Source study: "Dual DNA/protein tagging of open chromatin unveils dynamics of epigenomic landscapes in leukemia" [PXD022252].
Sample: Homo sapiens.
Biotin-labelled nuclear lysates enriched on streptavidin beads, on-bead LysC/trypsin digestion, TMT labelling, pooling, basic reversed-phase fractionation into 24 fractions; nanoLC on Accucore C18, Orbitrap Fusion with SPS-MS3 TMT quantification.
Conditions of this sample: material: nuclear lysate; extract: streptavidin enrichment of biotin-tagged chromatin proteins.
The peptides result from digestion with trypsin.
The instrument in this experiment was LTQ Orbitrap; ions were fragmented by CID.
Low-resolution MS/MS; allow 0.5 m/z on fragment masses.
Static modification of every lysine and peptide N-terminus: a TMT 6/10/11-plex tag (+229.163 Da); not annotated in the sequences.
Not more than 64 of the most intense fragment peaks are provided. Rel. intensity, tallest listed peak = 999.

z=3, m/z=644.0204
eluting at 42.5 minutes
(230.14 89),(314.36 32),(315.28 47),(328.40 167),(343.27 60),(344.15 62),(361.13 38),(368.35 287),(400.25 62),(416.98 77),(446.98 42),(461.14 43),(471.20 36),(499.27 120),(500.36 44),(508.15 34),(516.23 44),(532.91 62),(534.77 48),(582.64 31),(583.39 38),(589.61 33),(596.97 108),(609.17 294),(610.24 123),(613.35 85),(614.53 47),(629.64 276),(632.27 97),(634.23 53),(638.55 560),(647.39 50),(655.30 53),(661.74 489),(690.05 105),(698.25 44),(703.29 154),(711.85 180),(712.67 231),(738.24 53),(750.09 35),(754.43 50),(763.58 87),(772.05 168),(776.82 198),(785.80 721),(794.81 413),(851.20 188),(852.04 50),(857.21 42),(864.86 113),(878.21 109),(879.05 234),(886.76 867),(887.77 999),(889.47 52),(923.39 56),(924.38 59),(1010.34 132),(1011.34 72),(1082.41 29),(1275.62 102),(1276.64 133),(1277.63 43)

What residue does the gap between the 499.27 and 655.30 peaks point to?
The interval measures 156.03 and matches arginine (R), residue mass 156.10.

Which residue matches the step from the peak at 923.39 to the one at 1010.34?
Gap: 86.95 | Match: serine (S) | Residue mass: 87.03

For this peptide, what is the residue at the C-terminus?
Arginine, i.e. R.

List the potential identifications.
{"LGVRPPASGQETFWR": "99%"}

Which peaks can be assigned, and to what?
315.28 = a1; 328.40 = b4^2; 343.27 = b1; 344.15 = y2-NH3; 361.13 = y2; 400.25 = b2; 471.20 = a3; 499.27 = b3; 500.36 = b3 M+1; 508.15 = y3; 589.61 = y10^2; 596.97 = b10^2; 609.17 = y4; 610.24 = y4 M+1; 638.55 = y11^2; 655.30 = b4; 661.74 = b11^2; 703.29 = b12-NH3^2 or b12-H2O^2; 711.85 = b12^2; 738.24 = y5; 776.82 = b13-NH3^2 or b13-H2O^2; 785.80 = b13^2; 794.81 = y14^2; 878.21 = b14^2; 923.39 = y7; 1010.34 = y8; 1011.34 = y8 M+1; 1275.62 = y11

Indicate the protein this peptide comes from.
Protein timeless homolog (TIMELESS, Q9UNS1), residues 1067 to 1081.

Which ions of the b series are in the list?
b1, b2, b3, b4, b10, b11, b12, b13 and b14.

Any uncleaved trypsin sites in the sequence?
Zero missed sites.